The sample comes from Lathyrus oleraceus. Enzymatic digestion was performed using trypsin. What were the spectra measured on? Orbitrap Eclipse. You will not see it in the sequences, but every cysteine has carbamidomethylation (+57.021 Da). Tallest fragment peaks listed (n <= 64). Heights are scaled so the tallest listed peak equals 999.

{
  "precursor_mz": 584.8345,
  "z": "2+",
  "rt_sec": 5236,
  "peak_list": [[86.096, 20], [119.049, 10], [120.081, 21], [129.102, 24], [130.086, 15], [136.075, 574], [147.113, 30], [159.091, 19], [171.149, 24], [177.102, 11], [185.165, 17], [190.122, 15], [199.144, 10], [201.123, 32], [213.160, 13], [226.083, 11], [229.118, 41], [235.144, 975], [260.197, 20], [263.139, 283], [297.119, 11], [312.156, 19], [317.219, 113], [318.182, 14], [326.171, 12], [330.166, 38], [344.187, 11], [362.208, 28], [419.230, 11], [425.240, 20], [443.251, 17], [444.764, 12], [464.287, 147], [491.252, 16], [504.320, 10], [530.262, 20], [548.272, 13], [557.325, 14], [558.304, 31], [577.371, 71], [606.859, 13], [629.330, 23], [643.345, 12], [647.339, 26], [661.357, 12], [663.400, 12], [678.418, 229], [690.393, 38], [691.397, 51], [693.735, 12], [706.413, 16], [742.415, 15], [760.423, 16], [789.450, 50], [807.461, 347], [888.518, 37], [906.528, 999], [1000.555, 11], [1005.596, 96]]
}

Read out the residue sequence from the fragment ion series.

Precursor: m/z 584.8345; charge: 2+; neutral mass: 1167.654 Da.

We read the y series from the C-terminus, starting from water plus a proton (19.018):
y1 147.113: +128.095 = K
y2 260.197: +113.084 = L/I
y3 317.219: +57.022 = G
y4 464.287: +147.068 = F
y5 577.371: +113.084 = L/I
y6 678.418: +101.047 = T
y7 807.461: +129.043 = E
y8 906.528: +99.067 = V
y9 1005.596: +99.068 = V
How far from the last y ion to MH+? 163.07 = Y

The b series goes from the N-terminus, and its starting value is a proton (1.007):
b2 263.139: +262.132 = tentatively V + Y, order unknown
b3 362.208: +99.069 = V
b4 491.252: +129.044 = E

Calculated mass 1167.654 Da; matched peptide YVVETLFGLK. Note that the steps do not separate L from I.

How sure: 99%
Peaks accounted for: y8 = 906.528; a2 = 235.144; Imm-Y = 136.075; y7 = 807.461; b2 = 263.139; y6 = 678.418; y4 = 464.287; y3 = 317.219; y9 = 1005.596; y5 = 577.371; y7-H2O = 789.450; VE internal = 229.118; VET internal = 330.166; y8-H2O = 888.518; VE-CO internal = 201.123; y1 = 147.113; b3 = 362.208; y1-H2O = 129.102; VV-CO internal = 171.149; Imm-F = 120.081; y2 = 260.197; Imm-L/I = 86.096; VET-H2O internal = 312.156; VETL internal = 443.251; b4 = 491.252; y1-NH3 = 130.086; LFG internal = 318.182; y8-H2O++ = 444.764; TLFG internal = 419.230; VV internal = 199.144